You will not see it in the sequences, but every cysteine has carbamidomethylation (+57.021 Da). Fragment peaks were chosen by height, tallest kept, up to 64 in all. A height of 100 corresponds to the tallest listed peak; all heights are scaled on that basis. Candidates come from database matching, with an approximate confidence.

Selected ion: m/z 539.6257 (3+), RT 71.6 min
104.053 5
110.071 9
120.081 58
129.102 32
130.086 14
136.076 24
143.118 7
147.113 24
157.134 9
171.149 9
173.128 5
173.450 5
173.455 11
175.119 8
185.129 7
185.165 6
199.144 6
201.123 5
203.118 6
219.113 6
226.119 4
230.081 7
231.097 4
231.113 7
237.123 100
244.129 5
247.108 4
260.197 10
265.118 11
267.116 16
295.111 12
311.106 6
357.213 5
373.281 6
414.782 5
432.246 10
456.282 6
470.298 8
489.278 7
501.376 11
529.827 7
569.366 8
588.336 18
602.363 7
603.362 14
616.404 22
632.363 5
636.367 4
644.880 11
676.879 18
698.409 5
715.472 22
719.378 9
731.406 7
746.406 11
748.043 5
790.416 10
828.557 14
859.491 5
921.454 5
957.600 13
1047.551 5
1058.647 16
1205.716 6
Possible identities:
* TYM(+15.99)FTELVDKLIK (near certain, 99%)
Precursor mass error: +1.3 ppm
Intensity explained: 68%
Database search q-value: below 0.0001
Order taken from the database: T1-Y2
What each peak is: 237.123 = a2, 120.081 = imm. F, 129.102 = y1-18, 136.076 = imm. Y, 147.113 = y1, 715.472 = y6, 616.404 = y5, 676.879 = y11^2, 267.116 = int M(+15.99)F-28, 1058.647 = y9, 828.557 = y7, 603.362 = y10^2, 130.086 = y1-17, 957.600 = y8, 295.111 = int M(+15.99)F, 644.880 = y11-64^2, 265.118 = b2, 501.376 = y4, 260.197 = y2, 470.298 = y8-18^2, 529.827 = y9^2, 311.106 = int YM(+15.99), 1205.716 = y10, 456.282 = int LVDK, 373.281 = y3, 414.782 = y7^2, 104.053 = imm. M, 244.129 = int DK, 357.213 = int DKL, 231.097 = int TE, 247.108 = b2-18

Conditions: Species in the dataset: Sulfurospirillum multivorans and Sulfurospirillum cavolei NBRC 109482. Experimental condition: material: cells; extract: crude extract, short SDS gel cleanup. Proteolysis: trypsin. Peptides were fragmented with HCD and the spectra were recorded on Orbitrap Fusion.